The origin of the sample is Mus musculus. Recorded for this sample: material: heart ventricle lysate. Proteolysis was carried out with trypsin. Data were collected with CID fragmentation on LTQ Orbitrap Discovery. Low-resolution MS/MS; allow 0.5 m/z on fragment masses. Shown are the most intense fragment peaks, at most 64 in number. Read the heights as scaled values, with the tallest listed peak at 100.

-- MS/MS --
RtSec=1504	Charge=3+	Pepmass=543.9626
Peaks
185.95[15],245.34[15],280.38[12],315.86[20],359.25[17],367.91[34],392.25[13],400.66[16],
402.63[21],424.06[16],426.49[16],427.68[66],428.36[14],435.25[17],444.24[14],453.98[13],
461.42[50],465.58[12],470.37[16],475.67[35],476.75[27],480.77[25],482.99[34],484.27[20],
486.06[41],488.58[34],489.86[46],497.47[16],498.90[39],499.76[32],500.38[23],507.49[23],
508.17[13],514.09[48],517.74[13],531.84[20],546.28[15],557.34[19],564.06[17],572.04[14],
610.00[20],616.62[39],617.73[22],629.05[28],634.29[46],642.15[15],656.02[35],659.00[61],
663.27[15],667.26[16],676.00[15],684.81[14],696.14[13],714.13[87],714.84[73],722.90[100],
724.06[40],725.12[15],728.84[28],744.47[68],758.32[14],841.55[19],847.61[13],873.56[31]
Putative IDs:
1. [+57.0215]-KQEESVQKQEAIR (fair)
2. K[+57.0215]QEESVQKQEAIR (speculative)
Same sequence; the site is what is uncertain.
Protein: ATPase family AAA domain-containing protein 3A (Atad3a, Q925I1)
Position in protein: 157-169
Neutral mass: 1628.866 Da
Fragment assignments under the best match: 359.25: y3 | 470.37: y4-H2O | 488.58: y4 | 508.17: b8^2 | 572.04: b9^2 | 616.62: y5 | 659.00: y11^2 | 722.90: y12^2 | 728.84: b12^2 | 744.47: y6 | 758.32: b6